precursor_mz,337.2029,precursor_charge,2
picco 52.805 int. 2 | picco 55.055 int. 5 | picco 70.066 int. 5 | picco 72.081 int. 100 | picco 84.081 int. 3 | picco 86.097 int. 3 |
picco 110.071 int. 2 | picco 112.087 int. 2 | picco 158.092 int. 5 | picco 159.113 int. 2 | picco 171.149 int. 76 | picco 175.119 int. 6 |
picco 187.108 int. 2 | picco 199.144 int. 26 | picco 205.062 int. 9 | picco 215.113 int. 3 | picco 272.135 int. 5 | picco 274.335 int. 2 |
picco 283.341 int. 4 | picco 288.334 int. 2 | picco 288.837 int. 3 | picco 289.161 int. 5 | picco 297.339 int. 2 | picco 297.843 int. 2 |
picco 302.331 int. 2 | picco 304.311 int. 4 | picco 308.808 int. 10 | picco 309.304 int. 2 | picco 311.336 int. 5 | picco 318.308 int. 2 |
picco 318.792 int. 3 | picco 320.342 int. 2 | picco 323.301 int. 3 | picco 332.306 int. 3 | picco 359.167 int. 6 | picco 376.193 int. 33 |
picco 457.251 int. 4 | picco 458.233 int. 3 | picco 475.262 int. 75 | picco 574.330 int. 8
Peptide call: VVVSGGR [very high, 99%]
Mods: none; Molecular formula: C28H52N10O9; Monoisotopic mass: 672.3919 Da; Precursor mass error: -0.9 ppm; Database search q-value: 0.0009; Precursor neutral mass: 672.391 Da; Order not shown by the fragments: none
Assignments: 72.08 immonium V | 112.09 immonium R-17 | 158.09 y1-17 | 159.11 int. VS-28 | 171.15 a2 | 175.12 y1 | 187.11 int. VS | 199.14 b2 | 215.11 y2-17 | 272.14 y3-17 | 289.16 y3 | 359.17 y4-17 | 376.19 y4 | 457.25 y5-18 | 458.23 y5-17 | 475.26 y5 | 574.33 y6

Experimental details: The sample under study is from Mus musculus. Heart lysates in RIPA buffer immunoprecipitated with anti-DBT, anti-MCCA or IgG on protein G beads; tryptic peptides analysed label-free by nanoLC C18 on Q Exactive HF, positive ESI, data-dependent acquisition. Sample details: treatment: IgG control pull-down. Protease: trypsin. Acquired with HCD fragmentation.